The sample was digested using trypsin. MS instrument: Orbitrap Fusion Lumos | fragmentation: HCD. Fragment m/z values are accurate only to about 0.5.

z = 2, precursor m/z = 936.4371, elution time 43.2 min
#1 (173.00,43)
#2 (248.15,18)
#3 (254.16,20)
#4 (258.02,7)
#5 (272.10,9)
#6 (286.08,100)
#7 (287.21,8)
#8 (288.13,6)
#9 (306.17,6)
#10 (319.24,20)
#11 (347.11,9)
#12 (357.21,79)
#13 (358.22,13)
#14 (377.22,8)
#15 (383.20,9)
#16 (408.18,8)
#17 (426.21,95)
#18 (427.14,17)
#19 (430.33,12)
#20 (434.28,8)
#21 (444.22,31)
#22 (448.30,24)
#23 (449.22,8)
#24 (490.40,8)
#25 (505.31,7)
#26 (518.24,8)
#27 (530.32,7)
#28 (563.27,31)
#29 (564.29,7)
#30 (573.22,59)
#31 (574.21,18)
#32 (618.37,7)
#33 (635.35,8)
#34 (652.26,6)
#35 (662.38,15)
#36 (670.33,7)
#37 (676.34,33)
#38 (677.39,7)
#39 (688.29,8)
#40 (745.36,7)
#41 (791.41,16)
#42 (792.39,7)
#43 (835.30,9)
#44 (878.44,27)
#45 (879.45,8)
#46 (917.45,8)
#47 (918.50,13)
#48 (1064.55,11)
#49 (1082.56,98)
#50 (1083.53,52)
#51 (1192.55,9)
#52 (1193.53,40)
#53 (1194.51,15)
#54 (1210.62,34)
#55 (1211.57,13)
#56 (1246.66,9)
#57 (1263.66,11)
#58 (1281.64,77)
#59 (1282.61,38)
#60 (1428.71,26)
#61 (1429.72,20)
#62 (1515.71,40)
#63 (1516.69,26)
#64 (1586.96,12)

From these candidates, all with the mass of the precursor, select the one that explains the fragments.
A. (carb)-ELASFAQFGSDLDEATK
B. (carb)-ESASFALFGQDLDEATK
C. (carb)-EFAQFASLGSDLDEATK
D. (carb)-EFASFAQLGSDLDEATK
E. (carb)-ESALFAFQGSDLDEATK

Which one? A, (carb)-ELASFAQFGSDLDEATK. The b and y ion matches total 18 for A, 8 for B, 9 for C, 8 for D and 13 for E.

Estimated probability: 90%
Assigned peaks:
b1: 173.00
y2: 248.15
b2: 286.08
y3: 319.24
b3: 357.21
b3+i: 358.22
b4-H2O: 426.21
b4-H2O+i: 427.14
y4-H2O: 430.33
b4: 444.22
y4: 448.30
y4+i: 449.22
y5: 563.27
y5+i: 564.29
b5-H2O: 573.22
b5-H2O+i: 574.21
b6: 662.38
y6: 676.34
y6+i: 677.39
y7: 791.41
y7+i: 792.39
y8: 878.44
y8+i: 879.45
y9-H2O: 917.45
y9-NH3: 918.50
y10-H2O or b10-NH3: 1064.55
y10: 1082.56
y10+i: 1083.53
y11-H2O: 1192.55
y11-NH3: 1193.53
y11-NH3+i: 1194.51
y11: 1210.62
y11+i: 1211.57
y12-H2O: 1263.66
y12: 1281.64
y12+i: 1282.61
y13: 1428.71
y13+i: 1429.72
y14: 1515.71
y14+i: 1516.69